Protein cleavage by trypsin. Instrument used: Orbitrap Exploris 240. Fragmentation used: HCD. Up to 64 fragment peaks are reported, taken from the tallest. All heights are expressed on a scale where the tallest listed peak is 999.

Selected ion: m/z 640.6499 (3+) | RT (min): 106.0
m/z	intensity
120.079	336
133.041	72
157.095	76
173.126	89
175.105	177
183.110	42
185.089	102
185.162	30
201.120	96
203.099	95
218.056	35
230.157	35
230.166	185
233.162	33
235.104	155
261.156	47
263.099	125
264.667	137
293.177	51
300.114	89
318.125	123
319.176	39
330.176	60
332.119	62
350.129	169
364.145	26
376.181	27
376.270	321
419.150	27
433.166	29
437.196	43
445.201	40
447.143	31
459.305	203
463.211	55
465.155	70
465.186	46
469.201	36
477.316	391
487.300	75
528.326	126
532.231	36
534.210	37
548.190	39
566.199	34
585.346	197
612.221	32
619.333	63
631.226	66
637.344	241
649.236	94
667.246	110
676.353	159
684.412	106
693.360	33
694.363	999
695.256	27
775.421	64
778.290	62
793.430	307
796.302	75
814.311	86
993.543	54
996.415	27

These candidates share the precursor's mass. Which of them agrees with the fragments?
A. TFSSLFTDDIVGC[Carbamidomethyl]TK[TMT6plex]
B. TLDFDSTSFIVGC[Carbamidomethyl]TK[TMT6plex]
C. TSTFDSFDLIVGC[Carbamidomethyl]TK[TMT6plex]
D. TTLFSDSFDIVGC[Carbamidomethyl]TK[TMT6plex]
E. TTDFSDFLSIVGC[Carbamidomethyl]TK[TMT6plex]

TTDFSDFLSIVGC[Carbamidomethyl]TK[TMT6plex] (E). Ion types: b and y; matched: 6 for A, 6 for B, 7 for C, 7 for D and 11 for E.

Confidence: confident, 99%
Explained peaks: y1+ at 376.27; y2+ at 477.32; y3+ at 637.34; y3++ at 319.18; y4+ at 694.36; y5+ at 793.43; y7+ at 993.54; b2+ at 203.10; b3+ at 318.13; b4+ at 465.19; b6+ at 667.25; b7+ at 814.31; y2-H2O+ at 459.31; y2-H2O++ at 230.16; y3-H2O+ at 619.33; y4-H2O+ at 676.35; y5-H2O+ at 775.42; b2-H2O+ at 185.09; b3-H2O+ at 300.11; b5-H2O+ at 534.21; b6-H2O+ at 649.24; b7-H2O+ at 796.30; b9-H2O+ at 996.42; a2+ at 175.11; a4+ at 437.20; int VG at 157.10; int LS-CO at 173.13; int LS-H2O at 183.11; int LS at 201.12; int GC[Carbamidomethyl] at 218.06; int FL-CO at 233.16; int FS at 235.10; int FL at 261.16; int DF at 263.10; int DFS-H2O at 332.12; int DFS at 350.13; int TDF at 364.15; int DFL at 376.18; int SDFL at 463.21; int DFSD at 465.16; Imm-F at 120.08; Imm-C(cam) at 133.04; intact tag at 230.17